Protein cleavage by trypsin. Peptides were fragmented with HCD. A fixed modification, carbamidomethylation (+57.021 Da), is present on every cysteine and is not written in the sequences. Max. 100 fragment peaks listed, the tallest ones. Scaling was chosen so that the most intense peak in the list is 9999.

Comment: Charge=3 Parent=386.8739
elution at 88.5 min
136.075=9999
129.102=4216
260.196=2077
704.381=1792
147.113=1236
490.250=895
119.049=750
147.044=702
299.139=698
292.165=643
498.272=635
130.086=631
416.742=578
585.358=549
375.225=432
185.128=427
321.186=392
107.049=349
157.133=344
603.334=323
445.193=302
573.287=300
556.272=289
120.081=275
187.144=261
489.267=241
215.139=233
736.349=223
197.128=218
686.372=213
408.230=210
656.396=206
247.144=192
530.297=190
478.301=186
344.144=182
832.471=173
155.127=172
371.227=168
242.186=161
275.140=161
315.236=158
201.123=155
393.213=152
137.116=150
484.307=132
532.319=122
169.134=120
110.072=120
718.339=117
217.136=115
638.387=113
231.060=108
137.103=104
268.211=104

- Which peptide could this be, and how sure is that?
  1. YYKTIDDLK	0.99

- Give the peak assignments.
  147.11 y1; 260.20 y2; 375.23 y3; 490.25 y4; 603.33 y5; 704.38 y6; 832.47 y7; 416.74 y7^2+; 498.27 y8^2+; 556.27 b4; 129.10 y1-18; 130.09 y1-17; 242.19 y2-18; 686.37 y6-18; 408.23 y7-17^2+; 489.27 y8-18^2+; 299.14 a2; 187.14 int. TI-28; 197.13 int. TI-18; 215.14 int. TI; 231.06 int. DD; 292.17 int. YK; 344.14 int. IDD; 393.21 int. YKT; 445.19 int. TIDD; 136.08 imm(Y)

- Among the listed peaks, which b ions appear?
  b4.

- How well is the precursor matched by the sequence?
  From the calculated m/z, 386.8729, an error of +2.6 ppm follows.

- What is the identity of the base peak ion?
  m/z 136.075, ion imm(Y), the immonium ion of tyrosine.

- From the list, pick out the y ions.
  y1, y2, y3, y4, y5, y6, y7 and y8.